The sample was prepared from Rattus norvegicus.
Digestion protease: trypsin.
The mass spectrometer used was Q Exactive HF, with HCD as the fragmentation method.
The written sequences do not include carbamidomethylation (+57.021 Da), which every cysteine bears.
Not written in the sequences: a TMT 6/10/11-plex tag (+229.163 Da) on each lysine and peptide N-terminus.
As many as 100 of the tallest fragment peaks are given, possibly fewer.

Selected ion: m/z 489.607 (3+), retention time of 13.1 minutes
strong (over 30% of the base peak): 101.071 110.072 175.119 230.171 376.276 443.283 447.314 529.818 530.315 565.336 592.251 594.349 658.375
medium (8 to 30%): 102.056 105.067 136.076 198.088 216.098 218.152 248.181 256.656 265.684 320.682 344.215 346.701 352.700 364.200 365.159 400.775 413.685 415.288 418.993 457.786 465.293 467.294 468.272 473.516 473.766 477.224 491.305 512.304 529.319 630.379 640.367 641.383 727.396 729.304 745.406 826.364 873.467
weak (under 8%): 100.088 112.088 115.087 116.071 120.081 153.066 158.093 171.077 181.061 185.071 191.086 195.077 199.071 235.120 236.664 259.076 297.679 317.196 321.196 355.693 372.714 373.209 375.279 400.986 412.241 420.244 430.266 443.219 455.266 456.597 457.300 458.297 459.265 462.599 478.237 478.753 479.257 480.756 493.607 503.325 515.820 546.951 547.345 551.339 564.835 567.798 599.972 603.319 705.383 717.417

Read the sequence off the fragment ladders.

Precursor: m/z 489.607; charge: 3+; neutral mass: 1465.799 Da.

From a start of water plus a proton (19.018), the y ions read from the C-terminal end:
y1 376.276: +357.258 = K(+229.16)
y2 447.314: +71.038 = A
y3 594.349: +147.035 = M(+15.99)
Whole peptide (MH+) minus the last y ion: 872.46 = a gap, left open

b series, read from the N-terminus, starting from a proton (1.007):
b1 344.215: +343.208 = N with the terminal +229.16
b2 443.283: +99.068 = V
b3 530.315: +87.032 = S
b4 658.375: +128.060 = Q
b5 745.406: +87.031 = S
b6 873.467: +128.061 = Q
MH+ - H2O - last b ion: 575.33 = a gap, left open

Result: NVSQSQM(ox)AK, 1465.796 Da (calculated).

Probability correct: 99%
Fragment matches: Imm-Q (101.071); intact tag (230.171); y3++ (297.679); b1 (344.215); y1 (376.276); a2 (415.288); b2 (443.283); y2 (447.314); precursor-CH4SO+++ (468.272); b3-H2O (512.304); b3 (530.315); y3 (594.349); a4 (630.379); b4-H2O (640.367); b4 (658.375); y4-NH3 (705.383); b5-H2O (727.396); b5 (745.406); b6 (873.467)
Likely also present: VNKEEAPHDCAAR, 4+, precursor 489.51. Ions: y1 (175.119); y3 (317.196); y4 (477.224); y5 (592.251); y7 (826.364)